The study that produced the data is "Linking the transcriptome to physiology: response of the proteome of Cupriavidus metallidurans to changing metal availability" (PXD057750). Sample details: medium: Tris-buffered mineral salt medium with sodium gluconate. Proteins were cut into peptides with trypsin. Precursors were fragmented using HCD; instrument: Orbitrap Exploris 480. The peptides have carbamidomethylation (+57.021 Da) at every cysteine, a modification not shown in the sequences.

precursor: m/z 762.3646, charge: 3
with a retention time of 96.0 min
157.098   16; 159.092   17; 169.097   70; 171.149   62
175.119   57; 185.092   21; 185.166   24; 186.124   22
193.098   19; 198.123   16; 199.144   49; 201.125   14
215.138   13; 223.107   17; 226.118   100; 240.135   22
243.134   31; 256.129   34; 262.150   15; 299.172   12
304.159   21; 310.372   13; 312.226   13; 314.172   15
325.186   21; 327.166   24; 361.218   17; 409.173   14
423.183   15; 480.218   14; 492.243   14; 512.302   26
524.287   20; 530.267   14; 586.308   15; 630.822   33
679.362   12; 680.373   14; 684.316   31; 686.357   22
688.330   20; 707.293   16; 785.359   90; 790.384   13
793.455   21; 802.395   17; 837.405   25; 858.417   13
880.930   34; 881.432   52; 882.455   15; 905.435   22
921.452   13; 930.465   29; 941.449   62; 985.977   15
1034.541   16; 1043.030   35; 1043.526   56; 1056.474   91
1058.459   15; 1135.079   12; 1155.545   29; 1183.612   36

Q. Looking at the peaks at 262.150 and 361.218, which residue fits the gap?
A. Subtraction gives 99.068, which matches the residue mass of valine (V) (99.068).

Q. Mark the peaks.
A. 175.119: y1+, 262.150: y2+, 361.218: y3+, 524.287: y4+, 684.316: y5+, 785.359: y6+, 941.449: y8+, 1056.474: y9+, 1155.545: y10+, 199.144: b2+, 312.226: b3+, 512.302: b5+, 790.384: b7+, 905.435: b8+, 171.149: a2+, 314.172: internal IEA, 325.186: internal PQV

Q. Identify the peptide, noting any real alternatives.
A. VVIEAYDDPQVDGVTCYVSR
Confidence: 0.99

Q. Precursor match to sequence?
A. theoretical_mz=762.3633; error=+1.7 ppm.

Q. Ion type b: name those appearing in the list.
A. b2, b3, b5, b7 and b8.

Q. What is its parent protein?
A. CREA signal peptide protein (Rmet_4747, Q1LE17), residues 41 to 60.